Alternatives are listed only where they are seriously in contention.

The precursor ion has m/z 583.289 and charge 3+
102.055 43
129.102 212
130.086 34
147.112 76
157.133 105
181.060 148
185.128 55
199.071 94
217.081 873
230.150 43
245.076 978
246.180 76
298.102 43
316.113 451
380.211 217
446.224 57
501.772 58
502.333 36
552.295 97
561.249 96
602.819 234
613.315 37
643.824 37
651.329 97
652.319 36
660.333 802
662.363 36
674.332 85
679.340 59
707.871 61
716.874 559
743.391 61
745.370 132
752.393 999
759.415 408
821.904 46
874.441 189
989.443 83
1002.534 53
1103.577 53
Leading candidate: DEALDTTKDPC(+57.02)QKVK (confident, 99%)
PTMs: carbamidomethylation on C11 | Elemental formula: C72H122N20O28S | Share of listed intensity explained: 90% | Backbone bonds with an ion: 12 of 14 | Source protein: Testican-2 (SPOCK2, Q92563) | Organism: Homo sapiens
Peaks accounted for: 752.393: y13²⁺; 245.076: b2; 217.081: a2; 660.333: y11²⁺; 716.874: y12²⁺; 316.113: b3; 759.415: y6; 602.819: y10²⁺; 380.211: y6²⁺; 129.102: y1-H2O; 874.441: y7; 157.133: int AL-CO; 651.329: y11-H2O²⁺; 552.295: y9²⁺; 989.443: b9; 147.112: y1; 246.180: y2; 707.871: y12-H2O²⁺; 743.391: y13-H2O²⁺; 501.772: y8²⁺; 446.224: int DTTK; 185.128: int AL; 1002.534: y8; 1103.577: y9; 102.055: imm. E; 298.102: b3-H2O; 230.150: int TK; 502.333: y4; 662.363: y5; 130.086: y1-NH3

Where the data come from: Sample species: Homo sapiens. MS/MS fragmentation: HCD.